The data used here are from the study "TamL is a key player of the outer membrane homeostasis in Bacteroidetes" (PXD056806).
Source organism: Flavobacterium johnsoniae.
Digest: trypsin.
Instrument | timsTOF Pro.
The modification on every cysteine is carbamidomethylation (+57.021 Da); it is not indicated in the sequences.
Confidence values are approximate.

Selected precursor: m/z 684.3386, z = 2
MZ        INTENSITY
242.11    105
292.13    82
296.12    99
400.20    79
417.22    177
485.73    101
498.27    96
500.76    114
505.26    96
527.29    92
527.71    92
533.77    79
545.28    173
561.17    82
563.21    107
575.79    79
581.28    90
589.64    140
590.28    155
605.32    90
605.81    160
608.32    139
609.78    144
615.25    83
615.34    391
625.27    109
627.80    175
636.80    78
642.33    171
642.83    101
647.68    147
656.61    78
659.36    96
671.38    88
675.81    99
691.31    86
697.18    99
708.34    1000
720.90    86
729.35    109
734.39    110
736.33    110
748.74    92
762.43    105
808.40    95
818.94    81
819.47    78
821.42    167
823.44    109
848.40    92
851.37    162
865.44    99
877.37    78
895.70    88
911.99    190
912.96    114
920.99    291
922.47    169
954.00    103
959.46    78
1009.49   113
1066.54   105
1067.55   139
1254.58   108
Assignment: IGMGSTIYQGANR (confident, 99%)
Mods: none; Monoisotopic mass: 1366.6663 Da; Mass error: -2.7 ppm; Source protein: TonB-dependent receptor (Fjoh_0821, A5FLQ6); Taxon: Flavobacterium johnsoniae; Neutral mass: 1366.663 Da; Residues whose order the peaks leave open: G2-M3, G10-R13
Explained peaks:
y4-NH3 400.20
y4 417.22
y9++ 505.26
y10++ 533.77
y5 545.28
y11-H2O++ 590.28
y12++ 627.80
b7-H2O 642.33
parent-NH3++ 675.81
y6-NH3 691.31
y6 708.34
y7 821.42
y8 922.47
y9 1009.49
y10 1066.54
y12 1254.58